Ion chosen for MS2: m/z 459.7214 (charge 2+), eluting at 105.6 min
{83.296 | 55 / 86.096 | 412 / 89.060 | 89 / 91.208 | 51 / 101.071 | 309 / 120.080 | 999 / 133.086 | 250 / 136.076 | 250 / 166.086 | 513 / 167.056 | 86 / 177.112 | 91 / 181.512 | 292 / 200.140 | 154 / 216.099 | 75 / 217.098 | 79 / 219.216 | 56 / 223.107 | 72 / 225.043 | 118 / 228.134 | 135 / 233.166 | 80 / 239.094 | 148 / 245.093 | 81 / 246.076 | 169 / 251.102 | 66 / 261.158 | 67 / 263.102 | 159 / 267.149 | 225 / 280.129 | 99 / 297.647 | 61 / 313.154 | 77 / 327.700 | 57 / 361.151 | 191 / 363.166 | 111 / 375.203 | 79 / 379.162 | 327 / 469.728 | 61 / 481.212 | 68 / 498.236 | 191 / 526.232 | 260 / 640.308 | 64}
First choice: YSQFINF
Match confidence: 95%
PTMs: none; Elemental formula: C45H59N9O12; Monoisotopic mass: 917.4283 Da; Precursor error: -0.1 ppm; Share of listed intensity explained: 68%; Backbone bonds with an ion: 5 of 6; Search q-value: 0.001; Residues the ladder does not order: Y1-S2
Explained peaks: 86.096 imm(L/I), 101.071 imm(Q), 120.080 imm(F), 136.076 imm(Y), 166.086 y1, 200.140 int(IN-CO), 216.099 int(SQ), 223.107 a2, 228.134 int(IN), 233.166 int(FI-CO), 251.102 b2, 261.158 int(FI), 263.102 y2-NH3, 280.129 y2, 361.151 b3-H2O, 363.166 int(SQF), 375.203 y3-H2O, 379.162 b3, 498.236 a4, 526.232 b4

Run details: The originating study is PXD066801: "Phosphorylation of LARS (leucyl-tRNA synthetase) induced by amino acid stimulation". The sample derives from Homo sapiens. Recorded for this sample: strain: HEK293T; material: cells; genotype: overexpression of FLAG-tagged LARS; extract: anti-FLAG affinity purification, in-gel digest of LARS band. Proteins were digested with trypsin. For these measurements the instrument was Orbitrap Eclipse.